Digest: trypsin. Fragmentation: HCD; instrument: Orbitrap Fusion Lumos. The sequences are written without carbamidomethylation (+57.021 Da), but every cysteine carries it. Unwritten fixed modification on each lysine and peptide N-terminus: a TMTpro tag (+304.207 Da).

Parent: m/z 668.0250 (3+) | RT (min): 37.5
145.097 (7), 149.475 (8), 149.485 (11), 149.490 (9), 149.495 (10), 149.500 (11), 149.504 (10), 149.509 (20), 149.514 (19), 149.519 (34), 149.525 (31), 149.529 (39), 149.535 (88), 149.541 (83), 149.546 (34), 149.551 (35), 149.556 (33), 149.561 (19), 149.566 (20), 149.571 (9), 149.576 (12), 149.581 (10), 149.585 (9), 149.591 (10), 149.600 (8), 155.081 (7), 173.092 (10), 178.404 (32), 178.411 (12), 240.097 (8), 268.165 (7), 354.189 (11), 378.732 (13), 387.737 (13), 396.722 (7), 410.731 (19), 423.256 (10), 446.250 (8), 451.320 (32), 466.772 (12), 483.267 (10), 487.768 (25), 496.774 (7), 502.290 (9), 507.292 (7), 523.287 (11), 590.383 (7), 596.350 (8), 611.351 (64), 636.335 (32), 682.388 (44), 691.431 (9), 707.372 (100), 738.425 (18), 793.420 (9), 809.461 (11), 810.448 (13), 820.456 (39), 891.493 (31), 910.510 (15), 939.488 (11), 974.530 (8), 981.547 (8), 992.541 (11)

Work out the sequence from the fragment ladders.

Precursor: m/z 668.0250; charge: 3+; neutral mass: 2001.053 Da.

y series, read from the C-terminus, starting from water plus a proton (19.018):
y1 451.320: +432.302 = K(+304.21)
y2 611.351: +160.031 = C(+57.02)
y3 682.388: +71.037 = A
y4 810.448: +128.060 = Q
y5 939.488: +129.040 = E
What is left from the last y ion to MH+: 1062.57 = unidentified residues

b series from the N-terminal end, starting value H+ (1.007):
b2 507.292: +506.285 = a gap that may be A + M, or D + S, or T + T, after taking off the terminal +304.21 (this step gives no order)
b3 636.335: +129.043 = E
b4 707.372: +71.037 = A
b5 820.456: +113.084 = L/I
b6 891.493: +71.037 = A
b7 992.541: +101.048 = T

b 992.541 plus y 939.488 differs from the neutral mass plus two protons by 71.04 = A

These steps get as far as <gap 506.285>EALATAEQACK, leaving the gaps open. L stands for leucine or isoleucine, which have the same mass.

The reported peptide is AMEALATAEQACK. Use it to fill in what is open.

[TMTpro]-AM weighs 506.285, for the gap of 506.285.
The whole peptide comes to 2001.052 Da, against 2001.053 measured.

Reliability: near certain, 99%
Assigned peaks: 451.320 (y1) | 507.292 (b2) | 611.351 (y2) | 636.335 (b3) | 682.388 (y3) | 707.372 (b4) | 793.420 (y4-NH3) | 810.448 (y4) | 820.456 (b5) | 891.493 (b6) | 939.488 (y5) | 974.530 (b7-H2O) | 992.541 (b7)